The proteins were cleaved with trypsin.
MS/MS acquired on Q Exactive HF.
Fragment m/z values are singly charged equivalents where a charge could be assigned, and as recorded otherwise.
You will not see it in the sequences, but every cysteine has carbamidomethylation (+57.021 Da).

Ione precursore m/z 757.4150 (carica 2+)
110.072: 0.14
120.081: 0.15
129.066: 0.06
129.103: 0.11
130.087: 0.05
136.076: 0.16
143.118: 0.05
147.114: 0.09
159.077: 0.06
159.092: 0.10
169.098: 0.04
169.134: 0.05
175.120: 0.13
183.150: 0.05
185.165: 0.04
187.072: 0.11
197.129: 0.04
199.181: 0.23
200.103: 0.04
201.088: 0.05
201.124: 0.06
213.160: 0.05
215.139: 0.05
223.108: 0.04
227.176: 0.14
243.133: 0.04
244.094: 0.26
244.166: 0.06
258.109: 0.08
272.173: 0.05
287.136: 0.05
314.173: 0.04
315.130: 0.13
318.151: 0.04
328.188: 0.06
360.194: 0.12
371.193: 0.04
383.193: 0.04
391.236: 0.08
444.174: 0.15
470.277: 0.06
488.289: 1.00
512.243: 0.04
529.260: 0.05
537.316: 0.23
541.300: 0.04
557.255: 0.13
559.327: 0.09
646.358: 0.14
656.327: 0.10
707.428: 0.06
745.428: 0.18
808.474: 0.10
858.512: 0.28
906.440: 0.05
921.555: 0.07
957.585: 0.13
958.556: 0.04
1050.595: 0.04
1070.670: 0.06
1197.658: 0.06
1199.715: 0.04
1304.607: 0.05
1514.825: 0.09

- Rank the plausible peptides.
  DAGAELVIVSAPPFK [99%]

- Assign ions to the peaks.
  F immonium 120.081
internal AG 129.066
y1-H2O 129.103
y1-NH3 130.087
y1 147.114
a2 159.077
internal AP 169.098
internal LV-CO 185.165
b2 187.072
internal AGA 200.103
internal AE 201.088
internal LV 213.160
internal EL-CO 215.139
internal EL 243.133
b3 244.094
internal GAE 258.109
a4 287.136
internal AEL 314.173
b4 315.130
internal GAEL 371.193
y3 391.236
b5 444.174
y4-H2O 470.277
y4 488.289
a6 529.260
b6 557.255
y5 559.327
y6 646.358
b7 656.327
y7 745.428
y8 858.512
y9 957.585
y10 1070.670
y11 1199.715

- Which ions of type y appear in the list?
  y1, y3, y4, y5, y6, y7, y8, y9, y10 and y11.